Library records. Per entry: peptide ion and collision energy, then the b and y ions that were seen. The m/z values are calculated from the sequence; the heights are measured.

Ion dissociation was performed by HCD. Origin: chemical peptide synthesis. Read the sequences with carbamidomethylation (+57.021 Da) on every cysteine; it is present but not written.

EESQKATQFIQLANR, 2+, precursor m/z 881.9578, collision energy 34
175.119 170 y1;
259.092 220 b2;
289.162 100 y2;
346.124 70 b3;
360.199 240 y3;
473.283 210 y4;
474.183 50 b4;
601.342 320 y5;
602.278 20 b5;
645.370 200 y11 2+;
673.315 150 b6;
709.399 30 y12 2+;
714.426 250 y6;
752.915 100 y13 2+;
774.363 50 b7;
817.436 50 y14 2+;
861.494 400 y7;
902.421 20 b8;
989.553 320 y8;
1049.490 10 b9;
1090.600 779 y9;
1161.637 999 y10;
1289.732 260 y11;
1417.791 30 y12;
1504.823 40 y13

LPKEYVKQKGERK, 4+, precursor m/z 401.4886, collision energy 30
211.144 10 b2;
245.143 10 y4 2+;
303.214 20 y2;
309.190 20 y5 2+;
373.219 300 y6 2+;
379.224 10 y9 3+;
422.238 20 y10 3+;
432.257 10 y3;
437.267 90 y7 2+;
464.937 150 y11 3+;
486.281 20 b12 3+;
486.801 40 y8 2+;
489.278 120 y4;
497.288 999 y12 3+;
568.333 90 y9 2+;
617.373 70 y5;
632.854 380 y10 2+;
650.867 20 b11 2+;
696.902 200 y11 2+;
745.432 70 y6;
873.526 20 y7

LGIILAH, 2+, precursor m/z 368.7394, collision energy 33
156.077 999 y1;
171.113 110 b2;
227.114 380 y2;
284.197 190 b3;
340.198 150 y3;
397.281 40 b4;
453.282 140 y4;
566.366 20 y5;
623.388 60 y6

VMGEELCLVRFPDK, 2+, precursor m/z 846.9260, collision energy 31
147.113 300 y1;
231.116 290 b2;
288.138 190 b3;
359.193 539 y3;
417.180 150 b4;
506.261 380 y4;
546.223 160 b5;
574.318 110 y9 2+;
638.840 170 y10 2+;
659.307 200 b6;
662.362 949 y5;
703.361 160 y11 2+;
731.872 749 y12 2+;
761.430 519 y6;
797.392 819 y13 2+;
819.338 120 b7;
874.515 509 y7;
932.422 140 b8;
1034.545 999 y8;
1147.629 849 y9;
1187.591 470 b10;
1276.672 549 y10;
1334.660 350 b11;
1462.736 889 y12;
1546.739 160 b13

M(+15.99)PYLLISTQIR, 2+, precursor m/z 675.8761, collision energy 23
175.119 130 y1;
245.095 360 b2;
288.203 80 y2;
408.159 350 b3;
415.758 40 y7 2+;
416.262 90 y3;
517.309 210 y4;
521.243 480 b4;
553.832 100 y9 2+;
602.358 100 y10 2+;
604.341 919 y5;
634.327 440 b5;
717.425 999 y6;
747.411 230 b6;
830.509 999 y7;
834.443 60 b7;
935.491 20 b8;
943.594 500 y8;
1063.549 30 b9;
1106.657 300 y9;
1176.633 20 b10;
1203.710 70 y10

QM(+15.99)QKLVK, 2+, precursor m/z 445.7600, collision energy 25
147.113 999 y1;
246.181 280 y2;
276.101 80 b2;
359.265 140 y3;
372.707 50 b6 2+;
381.731 100 y6 2+;
487.360 100 y4;
615.419 200 y5;
645.339 80 b5;
744.407 320 b6;
762.454 30 y6

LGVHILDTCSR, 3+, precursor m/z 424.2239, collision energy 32
171.113 40 b2;
175.119 110 y1;
204.124 20 b4 2+;
211.594 20 y3 2+;
262.118 10 y4 2+;
262.151 200 y2;
407.240 490 b4;
422.182 360 y3;
501.245 440 y8 2+;
520.324 200 b5;
523.229 689 y4;
550.779 20 y9 2+;
579.290 110 y10 2+;
633.408 30 b6;
638.256 619 y5;
748.435 60 b7;
751.340 999 y6;
864.424 639 y7;
1001.483 60 y8

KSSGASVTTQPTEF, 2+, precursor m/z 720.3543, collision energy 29
166.086 80 y1;
295.129 60 y2;
396.177 70 y3;
431.225 70 b5;
474.243 60 b10 2+;
493.229 809 y4;
617.325 260 b7;
637.815 70 b13 2+;
718.373 160 b8;
819.421 130 b9;
947.479 999 b10;
1145.580 120 b12

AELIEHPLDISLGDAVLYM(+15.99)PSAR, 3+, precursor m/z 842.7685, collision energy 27
175.119 30 y1;
201.087 90 b2;
314.171 90 b3;
370.673 70 y6 2+;
427.215 60 y7 2+;
430.241 500 y4;
476.750 60 y8 2+;
509.764 20 b9 2+;
556.298 30 b5;
577.276 330 y5;
609.822 50 b11 2+;
666.364 50 b12 2+;
693.357 80 b6;
694.875 80 b13 2+;
740.340 999 y6;
752.388 430 b14 2+;
787.907 410 b15 2+;
837.441 170 b16 2+;
853.424 859 y7;
893.983 30 b17 2+;
903.493 60 b8;
952.492 300 y8;
975.515 20 b18 2+;
1018.520 140 b9;
1023.529 70 y9;
1131.604 280 b10;
1138.556 90 y10;
1195.578 150 y11;
1218.636 160 b11;
1331.721 60 b12;
1388.742 30 b13;
1503.769 70 b14;
1574.806 130 b15;
1673.875 70 b16;
1786.958 20 b17

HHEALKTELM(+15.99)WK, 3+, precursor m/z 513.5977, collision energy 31
147.113 454 y1;
275.125 636 b2;
333.192 363 y2;
358.696 91 b6 2+;
404.168 182 b3;
409.219 182 b7 2+;
473.741 91 b8 2+;
475.205 545 b4;
480.228 182 y3;
588.289 999 b5;
593.312 363 y4;
632.834 182 y10 2+;
716.384 182 b6;
722.354 363 y5;
823.402 636 y6;
951.497 91 y7

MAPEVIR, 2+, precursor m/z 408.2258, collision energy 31
175.119 110 y1;
203.085 120 b2;
288.203 50 y2;
307.187 999 y5 2+;
342.706 20 y6 2+;
387.271 360 y3;
516.314 470 y4;
613.367 809 y5;
684.404 130 y6

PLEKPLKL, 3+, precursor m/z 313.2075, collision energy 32
132.102 220 y1;
211.144 829 b2;
235.670 140 y4 2+;
260.197 999 y2;
340.187 210 b3;
373.281 190 y3;
468.282 190 b4;
470.334 539 y4;
598.429 170 y5;
727.471 150 y6